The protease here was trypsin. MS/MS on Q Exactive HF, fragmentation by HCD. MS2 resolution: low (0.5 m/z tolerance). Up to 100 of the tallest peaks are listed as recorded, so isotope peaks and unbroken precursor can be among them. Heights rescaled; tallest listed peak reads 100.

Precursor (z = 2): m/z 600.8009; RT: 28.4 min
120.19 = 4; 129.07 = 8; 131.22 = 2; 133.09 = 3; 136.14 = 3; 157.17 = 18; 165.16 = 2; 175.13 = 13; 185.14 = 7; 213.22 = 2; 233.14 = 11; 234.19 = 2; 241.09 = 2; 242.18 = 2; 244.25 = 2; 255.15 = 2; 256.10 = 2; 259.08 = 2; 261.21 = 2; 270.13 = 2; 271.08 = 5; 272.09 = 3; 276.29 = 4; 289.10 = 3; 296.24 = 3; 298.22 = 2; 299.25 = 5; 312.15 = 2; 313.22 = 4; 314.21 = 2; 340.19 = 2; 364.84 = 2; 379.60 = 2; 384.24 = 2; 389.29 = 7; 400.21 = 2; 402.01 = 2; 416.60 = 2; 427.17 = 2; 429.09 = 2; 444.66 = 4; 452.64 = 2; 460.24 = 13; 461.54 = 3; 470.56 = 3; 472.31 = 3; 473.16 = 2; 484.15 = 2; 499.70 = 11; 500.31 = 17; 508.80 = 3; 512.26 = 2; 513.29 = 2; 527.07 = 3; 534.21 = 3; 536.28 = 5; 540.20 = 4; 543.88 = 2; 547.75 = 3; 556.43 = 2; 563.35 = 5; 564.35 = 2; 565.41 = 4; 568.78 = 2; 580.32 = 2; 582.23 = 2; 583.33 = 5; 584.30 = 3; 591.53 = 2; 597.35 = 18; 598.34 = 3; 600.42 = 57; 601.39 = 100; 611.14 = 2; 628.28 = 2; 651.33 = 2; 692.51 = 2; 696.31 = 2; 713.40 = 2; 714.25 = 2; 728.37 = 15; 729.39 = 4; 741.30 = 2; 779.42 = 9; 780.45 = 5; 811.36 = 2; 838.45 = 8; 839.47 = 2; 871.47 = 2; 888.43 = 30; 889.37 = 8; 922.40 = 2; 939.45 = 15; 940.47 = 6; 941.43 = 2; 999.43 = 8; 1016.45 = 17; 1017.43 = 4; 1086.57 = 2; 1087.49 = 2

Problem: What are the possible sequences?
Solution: ALQC(cam)MHALTR (prob. 99%)

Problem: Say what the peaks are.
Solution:
- y1, 175.13
- y2, 276.29
- y3, 389.29
- y4, 460.24
- y5, 597.35
- y5 2+, 299.25
- y6, 728.37
- y6 2+, 364.84
- y7, 888.43
- y7 2+, 444.66
- y8, 1016.45
- y8 2+, 508.80
- y9 2+, 565.41
- b2, 185.14
- b3, 313.22
- b6, 741.30
- y2-NH3, 259.08
- y5-NH3, 580.32
- y7-NH3, 871.47
- y8-NH3, 999.43
- b3-NH3, 296.24
- a2, 157.17
- y5 isotope, 598.34
- y6 isotope, 729.39
- y7 isotope, 889.37
- y8 isotope, 1017.43

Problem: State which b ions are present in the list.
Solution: b2, b3 and b6.

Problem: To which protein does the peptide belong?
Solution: MMS19 nucleotide excision repair protein homolog (MMS19, Q96T76), residues 974 to 983.